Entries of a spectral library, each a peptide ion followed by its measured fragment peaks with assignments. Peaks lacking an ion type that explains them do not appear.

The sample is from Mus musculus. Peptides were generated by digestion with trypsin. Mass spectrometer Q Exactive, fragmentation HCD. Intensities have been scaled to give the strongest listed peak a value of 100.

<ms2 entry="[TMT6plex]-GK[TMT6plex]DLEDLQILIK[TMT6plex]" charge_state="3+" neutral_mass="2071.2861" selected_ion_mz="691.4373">
<mz>1116.634 736.432 735.933 715.529 679.390 615.362 602.445 558.819 501.305 489.360 436.783 380.242 376.276 242.150 230.170 101.071</mz>
<intensity>8 8 8 12 41 15 36 100 14 36 5 57 77 6 66 5</intensity>
<annotation>"b6" "b9(2+) 13C" "b9(2+)" "y4" "b8(2+)" "b7(2+)" "y3" "b6(2+)" "b5(2+)" "y2" "b4(2+)" "b3(2+)" "y1" "internal LQ" "intact tag" "Imm-Q"</annotation>
</ms2>
Probability correct: 99%

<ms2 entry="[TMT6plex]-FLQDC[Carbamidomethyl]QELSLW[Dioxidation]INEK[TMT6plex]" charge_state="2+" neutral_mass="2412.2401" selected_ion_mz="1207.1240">
<mz>1392.747 1332.644 1263.610 1150.635 1150.528 1122.546 1063.597 1021.494 993.501 950.515 933.484 893.437 865.441 733.407 732.448 619.357 618.382 602.336 590.387 505.320 490.323 487.307 462.329 419.192 377.239 376.276 359.250 349.244 289.098 230.170 201.123 173.129 120.081</mz>
<intensity>3 2 2 3 8 3 3 5 3 4 8 3 4 26 5 11 12 3 3 9 18 2 6 1 42 29 1 18 3 100 1 1 11</intensity>
<annotation>"y9" "b9-H2O" "b8" "y7" "b7" "a7" "y6" "b6" "a6" "y5" "y5-NH3" "b5" "a5" "b4" "y4" "y3" "b3" "y3-NH3" "a3" "y2" "b2" "y2-H2O" "a2" "internal SLW[Dioxidation]" "b1" "y1" "y1-NH3" "a1" "internal C[Carbamidomethyl]Q" "intact tag" "internal LS" "internal LS-CO" "Imm-F"</annotation>
</ms2>
Probability correct: 90%

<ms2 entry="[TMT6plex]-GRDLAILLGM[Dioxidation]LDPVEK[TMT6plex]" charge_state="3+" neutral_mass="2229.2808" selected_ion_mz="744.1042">
<mz>1139.714 1138.716 968.612 951.580 940.612 855.527 838.499 827.531 816.469 765.933 765.432 742.441 725.417 714.447 701.440 654.377 651.879 651.376 604.390 569.861 558.320 541.350 541.294 505.319 487.310 484.809 449.171 428.266 376.276 371.725 351.224 336.206 334.143 279.664 230.171 221.060 197.129 169.134</mz>
<intensity>5 5 14 6 8 17 8 8 8 21 14 13 11 3 100 6 22 18 16 27 5 14 7 63 11 31 5 34 61 16 5 8 13 16 62 18 7 20</intensity>
<annotation>"b9 13C" "b9" "b7" "b7-NH3" "a7" "b6" "b6-NH3" "a6" "y5" "b12(2+) 13C" "b12(2+)" "b5" "b5-NH3" "a5" "y4" "b4-NH3" "b10(2+) 13C" "b10(2+)" "y3" "b9(2+)" "b3" "b8(2+)" "b3-NH3" "y2" "y2-H2O" "b7(2+)" "internal GM[Dioxidation]LD" "b6(2+)" "y1" "b5(2+)" "y4(2+)" "b4(2+)" "internal LGM[Dioxidation]" "b3(2+)" "intact tag" "internal GM[Dioxidation]" "internal PV" "internal PV-CO"</annotation>
</ms2>
Probability correct: 90%